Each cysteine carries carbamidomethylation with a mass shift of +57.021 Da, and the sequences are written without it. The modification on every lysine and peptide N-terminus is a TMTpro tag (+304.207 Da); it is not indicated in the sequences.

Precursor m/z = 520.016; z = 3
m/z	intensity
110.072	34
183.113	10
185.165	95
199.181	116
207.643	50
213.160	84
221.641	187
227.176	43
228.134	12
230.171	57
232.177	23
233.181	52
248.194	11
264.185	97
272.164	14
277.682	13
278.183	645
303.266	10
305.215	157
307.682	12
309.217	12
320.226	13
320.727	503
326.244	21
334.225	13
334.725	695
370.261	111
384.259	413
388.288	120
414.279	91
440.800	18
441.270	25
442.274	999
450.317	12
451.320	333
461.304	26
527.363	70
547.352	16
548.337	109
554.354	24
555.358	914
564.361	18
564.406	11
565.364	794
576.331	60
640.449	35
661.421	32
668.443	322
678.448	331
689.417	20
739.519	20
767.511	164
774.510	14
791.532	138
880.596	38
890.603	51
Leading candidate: HLIVLINK
Confidence: 99%
Intensity explained: 84%
Bonds covered: 7 of 7
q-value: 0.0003
Interpreted peaks: 451.320: y1 +K; 565.364: y2 +N; 678.448: y3 +I; 791.532: y4 +L; 890.603: y5 +V; 442.274: b1 +H; 221.641: b1++; 555.358: b2 +L; 278.183: b2++; 668.443: b3 +I; 334.725: b3++; 767.511: b4 +V; 384.259: b4++; 880.596: b5 +L; 440.800: b5++; 547.352: y2-H2O; 548.337: y2-NH3; 661.421: y3-NH3; 774.510: y4-NH3; 414.279: a1; 527.363: a2; 640.449: a3; 739.519: a4; 185.165: internal IV-CO; 199.181: internal LI-CO; 213.160: internal IV; 227.176: internal LI; 228.134: internal IN; 326.244: internal LIV; 110.072: immonium H; 305.215: tag ion

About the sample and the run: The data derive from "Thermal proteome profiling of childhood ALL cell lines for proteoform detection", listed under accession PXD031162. The sample comes from Homo sapiens. Sample details: material: cells; health: childhood B cell precursor acute lymphoblastic leukemia; extract: soluble protein after heat treatment; fraction: 57. The proteins had been digested by trypsin. The peptide ions were fragmented by HCD; the mass spectrometer was Q Exactive HF.